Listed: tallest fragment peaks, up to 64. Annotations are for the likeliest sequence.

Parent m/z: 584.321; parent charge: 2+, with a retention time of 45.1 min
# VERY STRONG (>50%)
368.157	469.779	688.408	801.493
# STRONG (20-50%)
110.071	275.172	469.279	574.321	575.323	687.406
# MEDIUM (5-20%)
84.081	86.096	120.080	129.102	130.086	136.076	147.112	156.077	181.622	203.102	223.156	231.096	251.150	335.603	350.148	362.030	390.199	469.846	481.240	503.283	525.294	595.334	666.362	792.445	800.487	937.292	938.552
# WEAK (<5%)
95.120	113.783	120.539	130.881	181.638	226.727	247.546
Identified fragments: 147.112 -> y1 +K, 275.172 -> y3 +GA, 390.199 -> y4 +D, 503.283 -> y5 +L, 574.321 -> y6 +A, 687.406 -> y7 +L, 800.487 -> y8 +L, 469.279 -> y9^2 +H, 231.096 -> b2 +TE, 368.157 -> b3 +H, 481.240 -> b4 +L, 129.102 -> y1-18, 130.086 -> y1-17, 350.148 -> b3-18, 203.102 -> a2, 575.323 -> precursor-18^2, 223.156 -> internal HL-28, 251.150 -> internal HL, 84.081 -> imm(K-17), 86.096 -> imm(L/I), 110.071 -> imm(H)
Peptide: TEHLLALDGAK
Match probability: 99%
Lower-ranked matches: nothing close
Modified residues: none
Chemical formula: C51H86N14O17
Calculated monoisotopic mass: 1166.6295 Da
Matched intensity: 55%
Backbone bonds with an ion: 8 of 10
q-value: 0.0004
Observed mass: 1166.627 Da
Order not fixed by the main ion series: T1-E2, G9-A10

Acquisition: The material is from Arabidopsis thaliana. Conditions of this sample: genotype: DCS1 overexpression (YFP tag); treatment: immunoprecipitation bait DCS1 (YFP tag). Proteins were subjected to digestion with trypsin. Instrument: Orbitrap Fusion, HCD.